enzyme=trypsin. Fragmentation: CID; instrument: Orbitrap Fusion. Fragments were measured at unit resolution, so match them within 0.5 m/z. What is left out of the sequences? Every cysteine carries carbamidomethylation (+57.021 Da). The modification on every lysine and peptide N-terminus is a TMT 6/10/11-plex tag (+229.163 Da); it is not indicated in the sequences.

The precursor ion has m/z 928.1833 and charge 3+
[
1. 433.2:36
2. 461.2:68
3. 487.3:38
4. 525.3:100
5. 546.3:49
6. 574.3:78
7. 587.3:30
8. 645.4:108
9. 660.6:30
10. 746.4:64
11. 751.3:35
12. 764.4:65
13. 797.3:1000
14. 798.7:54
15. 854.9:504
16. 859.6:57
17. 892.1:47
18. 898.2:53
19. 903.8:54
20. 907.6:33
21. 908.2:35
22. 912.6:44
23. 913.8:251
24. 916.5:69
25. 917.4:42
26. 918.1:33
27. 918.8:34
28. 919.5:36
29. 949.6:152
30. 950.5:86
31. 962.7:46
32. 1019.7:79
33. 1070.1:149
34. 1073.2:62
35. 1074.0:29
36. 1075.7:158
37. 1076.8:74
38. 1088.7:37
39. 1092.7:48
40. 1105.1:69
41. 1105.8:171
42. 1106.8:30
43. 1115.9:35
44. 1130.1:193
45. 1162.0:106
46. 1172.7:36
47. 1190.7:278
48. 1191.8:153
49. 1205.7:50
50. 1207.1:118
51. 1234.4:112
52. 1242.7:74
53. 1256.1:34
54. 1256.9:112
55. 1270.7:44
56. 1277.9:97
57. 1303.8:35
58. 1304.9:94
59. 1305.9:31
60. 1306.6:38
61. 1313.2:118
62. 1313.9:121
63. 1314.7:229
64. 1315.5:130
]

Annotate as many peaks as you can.
525.3 = y5, 949.6 = y9, 1105.8 = y10, 660.6 = y12^2, 797.3 = y14^2, 854.9 = y15^2, 962.7 = y17^2, 1105.1 = y20^2, 1162.0 = y21^2, 461.2 = b3, 574.3 = b4, 645.4 = b5, 746.4 = b6, 859.6 = b7, 1075.7 = b9, 1190.7 = b10, 1303.8 = b11, 1073.2 = b18^2, 1130.1 = b19^2, 1207.1 = b21^2, 1304.9 = b23^2, 1088.7 = y10-17, 433.2 = a3, 950.5 = y9 iso1, 1076.8 = b9 iso1, 1106.8 = y10 iso1, 1191.8 = b10 iso1

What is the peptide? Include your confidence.
SGSIATLTDDLCTLRPTIIPGVPR
Assignment confidence: 99%
Next best: n/a